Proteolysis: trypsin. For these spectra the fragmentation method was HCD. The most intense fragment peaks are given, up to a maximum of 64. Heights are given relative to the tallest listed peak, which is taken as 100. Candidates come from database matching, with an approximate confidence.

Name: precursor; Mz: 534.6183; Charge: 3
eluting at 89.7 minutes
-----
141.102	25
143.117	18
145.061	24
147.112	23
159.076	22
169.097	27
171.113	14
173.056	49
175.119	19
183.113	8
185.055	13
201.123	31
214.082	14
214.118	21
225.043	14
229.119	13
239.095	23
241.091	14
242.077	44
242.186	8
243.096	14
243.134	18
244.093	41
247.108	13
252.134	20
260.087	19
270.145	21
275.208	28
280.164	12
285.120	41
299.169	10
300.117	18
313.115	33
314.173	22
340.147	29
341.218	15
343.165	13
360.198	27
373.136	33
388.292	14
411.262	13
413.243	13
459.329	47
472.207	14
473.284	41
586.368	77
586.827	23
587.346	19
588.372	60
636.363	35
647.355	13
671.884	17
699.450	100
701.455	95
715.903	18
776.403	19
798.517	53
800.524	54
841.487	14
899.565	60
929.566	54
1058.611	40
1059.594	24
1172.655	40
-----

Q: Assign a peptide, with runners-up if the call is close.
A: GDSAVNEEVIEALKK
Certainty: 99%

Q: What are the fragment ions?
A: {"701.455": "y6", "588.372": "y5", "800.524": "y7", "929.566": "y8", "173.056": "b2", "459.329": "y4", "242.077": "b3-H2O", "1058.611": "y9", "1172.655": "y10", "636.363": "y11 2+", "313.115": "b4-H2O", "373.136": "internal-NEE", "275.208": "y2", "145.061": "a2", "147.112": "y1", "586.827": "y10 2+", "314.173": "internal-IEA", "260.087": "b3", "671.884": "y12 2+", "388.292": "y3", "472.207": "internal-VNEE", "413.243": "internal-VIEA"}
Probable co-eluting peptide: APTVLIIGQR (2+, m/z 534.33): b2 169.097, y1 175.119, b3 270.145, y3 360.198, y4 473.284, y5 586.368, y6 699.450, y7 798.517, y8 899.565